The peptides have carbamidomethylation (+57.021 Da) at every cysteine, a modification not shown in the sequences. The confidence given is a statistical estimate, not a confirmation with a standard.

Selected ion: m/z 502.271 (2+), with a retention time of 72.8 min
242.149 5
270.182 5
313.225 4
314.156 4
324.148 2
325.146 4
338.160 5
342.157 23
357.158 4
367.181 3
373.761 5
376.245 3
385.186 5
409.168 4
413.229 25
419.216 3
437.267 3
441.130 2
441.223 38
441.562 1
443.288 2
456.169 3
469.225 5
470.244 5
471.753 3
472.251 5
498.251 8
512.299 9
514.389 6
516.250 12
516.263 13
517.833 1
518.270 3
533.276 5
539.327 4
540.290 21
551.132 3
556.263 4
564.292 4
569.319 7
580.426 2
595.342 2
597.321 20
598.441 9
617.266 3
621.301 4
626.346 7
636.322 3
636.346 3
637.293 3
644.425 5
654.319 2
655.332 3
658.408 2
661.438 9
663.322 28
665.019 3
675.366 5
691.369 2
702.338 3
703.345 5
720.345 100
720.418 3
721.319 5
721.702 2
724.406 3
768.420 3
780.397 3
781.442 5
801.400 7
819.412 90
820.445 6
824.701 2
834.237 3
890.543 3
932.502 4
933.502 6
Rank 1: ALVGFHVGGF
Chance of being right: 99%
Other candidates: n/a
Elemental formula: C49H70N12O11
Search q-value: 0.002
Protein match: Outer membrane protein beta-barrel domain-containing protein (Fjoh_0125, A5FNR0)
Residues: 45-54
Protein's organism: Flavobacterium johnsoniae
Cleavage: one end was not made by the enzyme
Matched peaks:
720.345 y7
819.412 y8
441.223 internal VGFH
663.322 y6
342.157 internal GFH
516.263 y5
820.445 b9-18
781.442 b8
270.182 internal LVG
932.502 y9
724.406 b7

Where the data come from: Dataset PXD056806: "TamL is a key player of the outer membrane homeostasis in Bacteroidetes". Sample origin: Flavobacterium johnsoniae. Sample details: medium: CYE medium. Digested with trypsin. Source instrument: timsTOF Pro.